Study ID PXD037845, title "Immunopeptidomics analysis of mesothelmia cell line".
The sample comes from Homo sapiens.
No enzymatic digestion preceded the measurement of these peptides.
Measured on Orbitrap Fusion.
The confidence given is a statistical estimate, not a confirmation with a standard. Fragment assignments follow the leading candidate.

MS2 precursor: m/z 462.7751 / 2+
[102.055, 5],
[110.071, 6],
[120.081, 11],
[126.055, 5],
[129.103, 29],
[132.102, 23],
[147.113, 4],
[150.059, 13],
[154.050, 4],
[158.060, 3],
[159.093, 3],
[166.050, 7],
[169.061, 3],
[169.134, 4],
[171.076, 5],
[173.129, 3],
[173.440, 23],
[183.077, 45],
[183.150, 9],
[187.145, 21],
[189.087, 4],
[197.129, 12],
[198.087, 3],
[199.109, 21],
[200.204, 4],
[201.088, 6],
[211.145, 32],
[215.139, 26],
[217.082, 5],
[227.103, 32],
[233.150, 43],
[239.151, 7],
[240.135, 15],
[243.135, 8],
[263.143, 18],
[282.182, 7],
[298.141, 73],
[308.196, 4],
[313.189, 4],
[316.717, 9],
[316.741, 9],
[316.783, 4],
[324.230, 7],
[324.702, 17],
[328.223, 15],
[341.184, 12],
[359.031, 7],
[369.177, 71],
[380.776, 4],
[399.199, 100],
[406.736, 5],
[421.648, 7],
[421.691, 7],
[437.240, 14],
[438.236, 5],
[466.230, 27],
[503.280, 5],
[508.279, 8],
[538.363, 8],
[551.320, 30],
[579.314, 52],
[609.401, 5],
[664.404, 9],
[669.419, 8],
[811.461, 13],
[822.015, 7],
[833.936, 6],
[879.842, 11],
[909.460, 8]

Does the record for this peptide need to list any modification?
No reportable modification.

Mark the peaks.
| m/z | ion |
|---|---|
| 102.055 | imm(E) |
| 132.102 | y1 |
| 199.109 | a2 |
| 215.139 | y2-H2O |
| 227.103 | b2 |
| 233.150 | y2 |
| 240.135 | int(AAP) |
| 282.182 | int(APL) |
| 298.141 | b3 |
| 324.230 | int(PLL) |
| 328.223 | y3-H2O |
| 341.184 | a4 |
| 369.177 | b4 |
| 438.236 | a5 |
| 466.230 | b5 |
| 538.363 | y5-H2O |
| 551.320 | a6 |
| 579.314 | b6 |
| 609.401 | y6-H2O |

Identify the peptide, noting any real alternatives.
PEAAPLLTI
Estimated probability: 99%
Alternative assignments: n/a

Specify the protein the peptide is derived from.
Nucleoredoxin (NXN, Q6DKJ4), residues 389 to 397.

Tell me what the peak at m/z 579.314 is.
The signal at m/z 579.314 corresponds to b6, namely the first 6 residues (PEAAPL), charge 1+.